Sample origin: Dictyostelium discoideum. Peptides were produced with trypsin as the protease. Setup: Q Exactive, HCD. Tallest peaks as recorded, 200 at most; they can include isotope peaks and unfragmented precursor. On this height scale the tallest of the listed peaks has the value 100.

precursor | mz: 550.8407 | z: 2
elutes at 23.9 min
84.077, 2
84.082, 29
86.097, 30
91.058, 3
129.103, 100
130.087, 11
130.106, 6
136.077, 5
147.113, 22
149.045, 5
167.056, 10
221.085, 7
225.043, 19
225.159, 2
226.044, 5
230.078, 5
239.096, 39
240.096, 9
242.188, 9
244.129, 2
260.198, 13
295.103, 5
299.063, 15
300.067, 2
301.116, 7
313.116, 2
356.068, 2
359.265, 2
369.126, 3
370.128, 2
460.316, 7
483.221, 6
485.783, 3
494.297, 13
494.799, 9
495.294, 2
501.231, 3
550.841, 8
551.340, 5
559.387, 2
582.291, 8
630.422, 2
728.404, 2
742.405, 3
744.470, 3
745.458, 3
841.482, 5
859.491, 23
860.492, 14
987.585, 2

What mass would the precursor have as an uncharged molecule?
1099.667 Da, i.e. (m/z − 1.00728) × 2.

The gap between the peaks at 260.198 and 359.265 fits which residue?
Difference 99.067, in line with valine (V) (residue mass 99.068).

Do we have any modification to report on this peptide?
No reportable modification.

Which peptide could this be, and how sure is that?
LKDNAVTVIK (99%)

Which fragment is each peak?
immonium K-17 = 84.08, immonium L/I = 86.10, y1-18 = 129.10, y1-17 = 130.09, y1-18 M+1 = 130.11, y1 = 147.11, b2-17 = 225.16, b2 = 242.19, y2 = 260.20, int DNA = 301.12, y3 = 359.27, y4 = 460.32, y9-17^2+ = 485.78, y9^2+ = 494.30, y9^2+ M+1 = 494.80, p^2+ = 550.84, p^2+ M+1 = 551.34, y5 = 559.39, y6 = 630.42, y7 = 744.47, b8 = 841.48, y8 = 859.49, y8 M+1 = 860.49, y9 = 987.59